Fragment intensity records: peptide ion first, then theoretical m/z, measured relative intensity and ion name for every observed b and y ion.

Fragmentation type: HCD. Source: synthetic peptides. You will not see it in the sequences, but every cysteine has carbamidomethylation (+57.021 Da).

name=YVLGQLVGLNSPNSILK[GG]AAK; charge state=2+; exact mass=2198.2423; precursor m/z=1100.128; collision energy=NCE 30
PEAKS
147.113 3 [y1]; 218.150 6 [y2]; 263.139 26 [b2];
289.187 24 [y3]; 376.223 18 [b3]; 433.245 4 [b4];
531.325 26 [y4]; 561.303 32 [b5]; 644.409 21 [y5];
674.387 39 [b6]; 757.493 4 [y6]; 773.456 19 [b7];
830.477 8 [b8]; 844.525 7 [y7]; 912.521 5 [y17++];
943.561 9 [b9]; 969.063 10 [y18++]; 1055.621 53 [y9];
1057.604 5 [b10]; 1142.653 37 [y10]; 1144.636 7 [b11];
1256.696 44 [y11]; 1369.780 18 [y12]; 1426.801 100 [y13];
1525.870 45 [y14]; 1638.954 14 [y15]

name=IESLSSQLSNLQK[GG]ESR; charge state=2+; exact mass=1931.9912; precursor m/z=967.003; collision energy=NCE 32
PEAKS
175.119 8 [y1]; 243.134 25 [b2]; 262.151 13 [y2];
330.166 34 [b3]; 391.194 15 [y3]; 443.250 3 [b4];
530.282 5 [b5]; 617.314 3 [b6]; 633.331 22 [y4];
745.373 7 [b7]; 745.882 3 [y12++]; 761.390 23 [y5];
858.457 3 [b8]; 874.474 18 [y6]; 910.461 3 [y15++];
988.517 32 [y7]; 1075.549 100 [y8]; 1172.616 4 [b11];
1188.633 61 [y9]; 1300.674 4 [b12]; 1316.692 27 [y10];
1403.724 43 [y11]; 1490.756 48 [y12]; 1690.872 8 [y14]

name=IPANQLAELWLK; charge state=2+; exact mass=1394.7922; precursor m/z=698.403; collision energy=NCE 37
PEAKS
147.113 94 [y1]; 211.144 55 [b2]; 260.197 100 [y2];
282.181 16 [b3]; 396.224 17 [b4]; 446.276 85 [y3];
524.283 58 [b5]; 559.360 56 [y4]; 637.367 10 [b6];
641.861 28 [y11++]; 688.403 32 [y5]; 708.404 8 [b7];
759.440 75 [y6]; 837.446 56 [b8]; 872.524 45 [y7];
950.531 9 [b9]; 1000.583 14 [y8]; 1114.625 34 [y9];
1136.610 3 [b10]; 1185.663 38 [y10]; 1282.715 7 [y11]

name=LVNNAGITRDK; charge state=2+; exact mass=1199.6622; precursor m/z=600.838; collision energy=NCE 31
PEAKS
147.113 36 [y1]; 213.160 48 [b2]; 262.140 6 [y2];
327.203 16 [b3]; 418.241 4 [y3]; 437.741 8 [y8++];
441.246 10 [b4]; 494.762 100 [y9++]; 512.283 16 [b5];
519.289 28 [y4]; 544.296 34 [y10++]; 569.304 4 [b6];
632.373 16 [y5]; 689.394 98 [y6]; 760.431 54 [y7];
874.474 40 [y8]; 988.517 84 [y9]; 1054.564 6 [b10];
1087.585 6 [y10]

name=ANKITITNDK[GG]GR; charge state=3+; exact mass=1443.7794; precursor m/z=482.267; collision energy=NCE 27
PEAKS
175.119 4 [y1]; 186.087 11 [b2]; 232.140 35 [y2];
237.643 3 [y3++]; 264.661 4 [b5++]; 295.156 10 [y4++];
314.182 11 [b3]; 352.178 17 [y5++]; 371.727 10 [b7++];
402.702 38 [y6++]; 427.266 19 [b4]; 459.244 8 [y7++];
474.278 38 [y3]; 486.261 3 [b9++]; 509.767 9 [y8++];
528.314 55 [b5]; 566.309 11 [y9++]; 589.305 68 [y4];
635.841 2 [b11++]; 641.398 38 [b6]; 687.378 15 [y11++];
703.348 100 [y5]; 742.446 7 [b7]; 804.396 65 [y6];
917.480 8 [y7]; 971.516 3 [b9]; 1018.528 11 [y8];
1131.612 3 [y9]

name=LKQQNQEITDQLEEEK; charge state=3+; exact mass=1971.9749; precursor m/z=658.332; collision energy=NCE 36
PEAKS
147.113 16 [y1]; 242.186 16 [b2]; 276.155 24 [y2];
306.677 12 [b5++]; 370.245 12 [b3]; 370.706 12 [b6++];
388.195 6 [y6++]; 405.198 24 [y3]; 435.227 9 [b7++];
498.303 7 [b4]; 534.241 50 [y4]; 612.346 11 [b5];
647.325 40 [y5]; 740.405 11 [b6]; 775.383 29 [y6];
869.448 40 [b7]; 890.410 45 [y7]; 982.532 3 [b8];
991.458 100 [y8]; 1104.542 22 [y9]; 1233.584 3 [y10]

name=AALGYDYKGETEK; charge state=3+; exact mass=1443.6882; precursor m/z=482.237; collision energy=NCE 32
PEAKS
143.081 30 [b2]; 147.113 20 [y1]; 256.166 2 [b3];
276.155 5 [y2]; 346.185 2 [y6++]; 377.203 14 [y3];
427.716 21 [y7++]; 485.230 15 [y8++]; 506.246 3 [y4];
563.267 46 [y5]; 566.761 26 [y9++]; 595.272 100 [y10++];
651.814 47 [y11++]; 687.333 8 [y12++]; 691.362 25 [y6];
854.425 30 [y7]; 969.452 36 [y8]; 1132.516 6 [y9];
1189.537 15 [y10]